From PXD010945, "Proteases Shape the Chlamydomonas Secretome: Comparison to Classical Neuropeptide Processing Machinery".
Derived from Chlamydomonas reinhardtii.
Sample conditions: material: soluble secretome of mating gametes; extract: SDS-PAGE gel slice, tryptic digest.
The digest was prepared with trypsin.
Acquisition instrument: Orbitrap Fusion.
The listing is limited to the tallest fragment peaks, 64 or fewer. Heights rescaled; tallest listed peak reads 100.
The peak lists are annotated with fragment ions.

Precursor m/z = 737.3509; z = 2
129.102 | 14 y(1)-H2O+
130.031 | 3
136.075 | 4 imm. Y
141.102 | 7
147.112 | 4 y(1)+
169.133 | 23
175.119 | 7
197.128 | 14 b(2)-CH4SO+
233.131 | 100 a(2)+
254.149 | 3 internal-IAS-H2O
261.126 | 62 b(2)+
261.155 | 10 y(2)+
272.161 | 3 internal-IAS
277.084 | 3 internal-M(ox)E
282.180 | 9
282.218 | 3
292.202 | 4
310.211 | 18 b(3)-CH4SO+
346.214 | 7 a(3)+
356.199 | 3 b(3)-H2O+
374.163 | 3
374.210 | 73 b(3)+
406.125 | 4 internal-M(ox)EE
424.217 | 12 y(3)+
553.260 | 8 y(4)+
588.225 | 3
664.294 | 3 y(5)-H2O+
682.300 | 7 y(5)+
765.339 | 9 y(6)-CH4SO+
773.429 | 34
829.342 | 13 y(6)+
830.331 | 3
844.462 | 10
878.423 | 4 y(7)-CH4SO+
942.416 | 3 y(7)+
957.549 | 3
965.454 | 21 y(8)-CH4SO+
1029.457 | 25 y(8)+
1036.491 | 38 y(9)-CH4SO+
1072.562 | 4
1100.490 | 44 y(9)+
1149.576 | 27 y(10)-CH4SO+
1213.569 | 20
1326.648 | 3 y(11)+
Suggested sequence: M(ox)LIASIM(ox)EEYNK
Probability: 99%
Calculated monoisotopic mass: 1472.6891 Da | Intensity explained: 80% | Bonds covered: 11 of 11 | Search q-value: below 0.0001 | Protein match: dihydropyrimidine dehydrogenase (NADP(+)) (CHLRE_13g578750v5, A0A2K3D064) | Location: 160-171